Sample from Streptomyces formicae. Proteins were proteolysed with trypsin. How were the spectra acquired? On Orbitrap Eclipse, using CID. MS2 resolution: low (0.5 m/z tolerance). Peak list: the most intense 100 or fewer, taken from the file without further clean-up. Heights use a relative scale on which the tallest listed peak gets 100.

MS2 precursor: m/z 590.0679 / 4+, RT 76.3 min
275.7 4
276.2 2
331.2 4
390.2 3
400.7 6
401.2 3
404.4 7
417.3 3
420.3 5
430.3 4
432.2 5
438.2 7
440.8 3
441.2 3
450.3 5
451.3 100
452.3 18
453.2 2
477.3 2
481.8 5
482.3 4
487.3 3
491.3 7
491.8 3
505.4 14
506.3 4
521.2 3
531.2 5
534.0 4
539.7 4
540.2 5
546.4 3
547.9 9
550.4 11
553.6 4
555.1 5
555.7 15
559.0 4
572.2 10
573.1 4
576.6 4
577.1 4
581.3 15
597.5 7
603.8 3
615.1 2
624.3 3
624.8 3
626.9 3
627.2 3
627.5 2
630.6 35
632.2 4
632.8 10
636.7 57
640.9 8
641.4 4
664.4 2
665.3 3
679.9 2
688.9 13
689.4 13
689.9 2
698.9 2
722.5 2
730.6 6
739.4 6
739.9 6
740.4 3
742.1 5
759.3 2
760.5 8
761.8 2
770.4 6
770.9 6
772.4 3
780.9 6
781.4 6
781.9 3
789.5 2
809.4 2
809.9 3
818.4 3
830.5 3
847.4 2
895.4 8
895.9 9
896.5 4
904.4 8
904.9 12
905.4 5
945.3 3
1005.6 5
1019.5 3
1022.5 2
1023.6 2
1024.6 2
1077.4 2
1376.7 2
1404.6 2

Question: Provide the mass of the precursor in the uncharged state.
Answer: 2356.242 Da, calculated as (m/z − 1.00728) × 4.

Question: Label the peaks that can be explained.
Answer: y1 +K(tmtpro) at 451.3 | y2 +V at 550.4 | y4 +GD at 722.5 | y8^2 at 547.9 | y9^2 +W at 640.9 | y11^2 +SD at 742.1 | y12^2 +G at 770.4 | b1 +(tmtpro)-V at 404.4 | b2 +T at 505.4 | b8 at 1077.4 | b9^2 +W at 632.8 | b10 +L at 1376.7 | b10^2 at 688.9 | b11^2 +T at 739.4 | b15^2 at 904.9 | b2-H2O at 487.3 | b15-H2O^2 at 895.4 | y1 M+1 at 452.3 | b2 M+1 at 506.3

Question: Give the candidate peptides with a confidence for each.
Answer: (tmtpro)-VTPSEGSDWLTTGGDVK(tmtpro) [0.99]

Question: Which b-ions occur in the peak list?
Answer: b1, b2, b8, b9, b10, b11 and b15.

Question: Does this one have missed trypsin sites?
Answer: None.

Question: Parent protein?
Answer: Choice-of-anchor A family protein (KY5_0764, A0A291Q2F1), residues 135 to 151.